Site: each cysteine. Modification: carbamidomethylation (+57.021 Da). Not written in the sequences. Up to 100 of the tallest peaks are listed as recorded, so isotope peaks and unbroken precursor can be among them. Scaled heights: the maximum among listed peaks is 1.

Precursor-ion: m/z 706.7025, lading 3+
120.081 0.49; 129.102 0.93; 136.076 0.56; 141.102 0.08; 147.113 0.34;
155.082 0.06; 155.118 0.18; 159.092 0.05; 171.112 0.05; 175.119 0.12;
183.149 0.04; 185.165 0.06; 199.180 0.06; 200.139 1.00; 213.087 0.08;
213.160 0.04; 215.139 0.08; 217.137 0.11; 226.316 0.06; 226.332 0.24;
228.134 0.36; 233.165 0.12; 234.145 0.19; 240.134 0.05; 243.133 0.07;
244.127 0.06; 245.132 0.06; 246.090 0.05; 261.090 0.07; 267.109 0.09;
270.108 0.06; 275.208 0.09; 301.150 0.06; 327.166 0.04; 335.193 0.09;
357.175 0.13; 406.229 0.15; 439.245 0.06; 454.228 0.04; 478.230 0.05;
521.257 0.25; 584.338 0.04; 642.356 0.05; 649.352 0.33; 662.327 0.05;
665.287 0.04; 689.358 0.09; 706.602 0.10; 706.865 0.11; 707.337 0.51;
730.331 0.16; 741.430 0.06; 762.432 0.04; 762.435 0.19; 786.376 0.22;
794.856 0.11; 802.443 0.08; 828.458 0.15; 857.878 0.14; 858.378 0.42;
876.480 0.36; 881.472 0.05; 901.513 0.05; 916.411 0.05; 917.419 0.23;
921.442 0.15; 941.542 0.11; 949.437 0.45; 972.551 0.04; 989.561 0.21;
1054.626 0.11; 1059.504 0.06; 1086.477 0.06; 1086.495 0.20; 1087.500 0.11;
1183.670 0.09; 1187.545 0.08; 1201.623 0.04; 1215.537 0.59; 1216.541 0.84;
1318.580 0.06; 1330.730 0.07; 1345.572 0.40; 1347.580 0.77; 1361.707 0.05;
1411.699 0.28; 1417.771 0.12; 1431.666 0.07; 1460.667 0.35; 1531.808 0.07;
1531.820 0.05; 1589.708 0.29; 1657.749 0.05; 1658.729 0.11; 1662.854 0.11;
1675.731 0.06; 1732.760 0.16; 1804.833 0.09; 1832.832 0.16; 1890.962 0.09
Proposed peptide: NIEVMNSFELLSHTVEKK (confident, 99%)
Modifications: none
Chemical formula: C93H152N24O30S
Mass error: +1.4 ppm
Explained intensity: 27%
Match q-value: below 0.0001
Measured neutral mass: 2117.086 Da
Residues the ladder does not order: N1-I2, H13-E16
Annotated peaks:
| m/z | ion |
|---|---|
| 147.113 | y1 +K |
| 275.208 | y2 +K |
| 741.430 | y6 |
| 828.458 | y7 +S |
| 941.542 | y8 +L |
| 1054.626 | y9 +L |
| 1183.670 | y10 +E |
| 1330.730 | y11 +F |
| 1417.771 | y12 +S |
| 1531.808 | y13 +N |
| 1662.854 | y14 +M |
| 881.472 | y15++ +V |
| 1890.962 | y16 +E |
| 228.134 | b2 +NI |
| 357.175 | b3 +E |
| 129.102 | y1-H2O |
| 917.419 | b8-H2O |
| 200.139 | a2 |
| 120.081 | immonium F |
Probably co-isolated: TREGNDLYHEMIESGVINLKDATSK, 4+, precursor 705.85. Ions: y2 234.145, y3 335.193, y4 406.229, y5 521.257, y6 649.352, y7 762.435, b7 786.376, y8 876.480, b8 949.437, y9 989.561, b9 1086.495, b10 1215.537, b14 1675.731, b15 1732.760

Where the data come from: The sample was prepared from Rattus norvegicus. The sample: strain: Brown Norway; material: visual cortex; treatment: orchiectomy. Digested with trypsin. Which instrument? Orbitrap Exploris 480.